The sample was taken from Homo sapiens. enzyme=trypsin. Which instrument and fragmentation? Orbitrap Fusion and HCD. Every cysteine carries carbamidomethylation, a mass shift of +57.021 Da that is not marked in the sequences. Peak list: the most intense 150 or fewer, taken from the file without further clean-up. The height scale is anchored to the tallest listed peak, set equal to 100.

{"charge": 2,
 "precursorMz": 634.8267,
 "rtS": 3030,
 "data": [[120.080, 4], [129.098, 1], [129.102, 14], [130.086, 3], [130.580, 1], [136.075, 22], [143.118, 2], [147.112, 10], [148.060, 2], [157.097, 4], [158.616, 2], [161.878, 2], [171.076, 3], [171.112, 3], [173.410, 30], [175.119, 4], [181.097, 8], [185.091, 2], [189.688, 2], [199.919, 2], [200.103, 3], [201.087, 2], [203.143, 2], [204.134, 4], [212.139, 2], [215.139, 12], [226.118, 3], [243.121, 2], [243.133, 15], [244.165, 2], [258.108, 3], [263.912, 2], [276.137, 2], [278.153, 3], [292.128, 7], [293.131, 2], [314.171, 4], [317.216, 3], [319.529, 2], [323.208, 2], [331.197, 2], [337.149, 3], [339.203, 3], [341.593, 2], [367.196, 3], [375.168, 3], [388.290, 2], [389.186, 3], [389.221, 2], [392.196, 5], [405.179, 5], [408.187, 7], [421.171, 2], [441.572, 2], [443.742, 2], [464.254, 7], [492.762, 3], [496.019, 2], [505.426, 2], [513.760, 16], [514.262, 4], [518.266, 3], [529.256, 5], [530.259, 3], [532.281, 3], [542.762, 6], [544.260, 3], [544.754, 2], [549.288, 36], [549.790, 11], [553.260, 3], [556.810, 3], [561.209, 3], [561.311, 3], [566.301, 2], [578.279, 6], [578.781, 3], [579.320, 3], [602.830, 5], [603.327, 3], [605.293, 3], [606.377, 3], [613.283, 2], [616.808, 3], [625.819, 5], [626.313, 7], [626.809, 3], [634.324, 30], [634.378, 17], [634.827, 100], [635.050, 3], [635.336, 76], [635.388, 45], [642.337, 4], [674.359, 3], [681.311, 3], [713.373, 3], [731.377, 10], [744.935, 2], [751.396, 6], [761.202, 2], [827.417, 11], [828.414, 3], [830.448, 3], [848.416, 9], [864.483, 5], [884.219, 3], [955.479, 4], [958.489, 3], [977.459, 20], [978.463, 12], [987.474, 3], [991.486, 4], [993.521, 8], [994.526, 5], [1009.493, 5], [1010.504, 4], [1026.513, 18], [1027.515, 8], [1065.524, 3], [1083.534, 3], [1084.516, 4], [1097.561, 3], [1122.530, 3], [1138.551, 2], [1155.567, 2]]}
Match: LEAQNALHNMK
Estimated probability: 99%
Modified residues: none
Formula: C53H89N17O17S
Monoisotopic mass: 1267.6343 Da
Mass error: +3.6 ppm
Explained intensity: 33%
Bonds covered: 10 of 10
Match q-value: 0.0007
Neutral mass: 1267.639 Da
Labelled peaks:
147.112 → y1
278.153 → y2
392.196 → y3
529.256 → y4
642.337 → y5
713.373 → y6
827.417 → y7
955.479 → y8
1026.513 → y9
513.760 → y9^2
578.279 → y10^2
243.133 → b2
314.171 → b3
991.486 → b9
1122.530 → b10
129.102 → y1-18
130.086 → y1-17
375.168 → y3-17
1009.493 → y9-17
553.260 → b10-17^2
215.139 → a2
625.819 → precursor-18^2
626.313 → precursor-17^2
634.827 → precursor^2
514.262 → y9^2 M+1
530.259 → y4 M+1
578.781 → y10^2 M+1
828.414 → y7 M+1
1010.504 → y9-17 M+1
1027.515 → y9 M+1